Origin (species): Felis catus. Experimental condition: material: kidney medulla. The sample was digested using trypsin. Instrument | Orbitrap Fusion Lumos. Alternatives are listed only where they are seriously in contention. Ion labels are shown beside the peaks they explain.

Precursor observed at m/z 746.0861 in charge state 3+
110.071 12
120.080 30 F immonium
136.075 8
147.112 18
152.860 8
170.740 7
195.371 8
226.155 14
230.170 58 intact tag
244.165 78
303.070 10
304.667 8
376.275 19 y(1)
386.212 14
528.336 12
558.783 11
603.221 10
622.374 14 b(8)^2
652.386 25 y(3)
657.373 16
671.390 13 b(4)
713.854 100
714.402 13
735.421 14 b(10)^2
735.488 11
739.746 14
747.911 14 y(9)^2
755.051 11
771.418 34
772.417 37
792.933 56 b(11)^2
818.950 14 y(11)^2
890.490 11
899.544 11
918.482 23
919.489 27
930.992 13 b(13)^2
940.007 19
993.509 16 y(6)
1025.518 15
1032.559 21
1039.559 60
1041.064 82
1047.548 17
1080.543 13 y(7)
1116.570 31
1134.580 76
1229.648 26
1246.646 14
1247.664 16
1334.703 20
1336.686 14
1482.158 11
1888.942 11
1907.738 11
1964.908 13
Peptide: [+229.1629]-ELQAAGK[+229.1629]SPEDFEK[+229.1629]
Estimated confidence: 0.99
PTMs: a TMT 6/10/11-plex tag on the N-terminus, a TMT 6/10/11-plex tag on K7 and a TMT 6/10/11-plex tag on K14
Precursor error: +0.4 ppm
Explained intensity: 23%
Bonds covered: 8 of 13
Protein's organism: Felis catus
Order not shown by the fragments: E1-Q3, G6-K7, P9-E10, F12-E13